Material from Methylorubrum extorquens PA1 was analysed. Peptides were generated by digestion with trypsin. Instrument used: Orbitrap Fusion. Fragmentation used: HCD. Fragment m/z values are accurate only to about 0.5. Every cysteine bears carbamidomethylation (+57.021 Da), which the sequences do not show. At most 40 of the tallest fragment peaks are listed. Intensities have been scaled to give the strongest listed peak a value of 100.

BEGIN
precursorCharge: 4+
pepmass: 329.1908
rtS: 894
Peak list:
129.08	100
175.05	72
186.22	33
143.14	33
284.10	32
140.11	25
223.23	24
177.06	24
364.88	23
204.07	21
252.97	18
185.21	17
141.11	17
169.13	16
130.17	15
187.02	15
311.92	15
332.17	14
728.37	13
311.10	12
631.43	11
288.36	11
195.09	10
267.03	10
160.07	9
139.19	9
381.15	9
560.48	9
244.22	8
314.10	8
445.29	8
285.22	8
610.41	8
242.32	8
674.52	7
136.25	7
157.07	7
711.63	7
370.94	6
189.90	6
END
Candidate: ETGIGKPADLKGK
Confidence: near certain
Theoretical neutral mass: 1312.7351 Da; Mass error: -0.7 ppm; Intensity explained: 36%; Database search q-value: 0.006; Organism: Methylorubrum extorquens
Fragment assignments: y2 at 204.07 | y3 at 332.17 | y4 at 445.29 | y4++ at 223.23 | y6 at 631.43 | y7 at 728.37 | y7++ at 364.88 | b11+++ at 370.94 | y1-H2O at 129.08 | y2-H2O at 186.22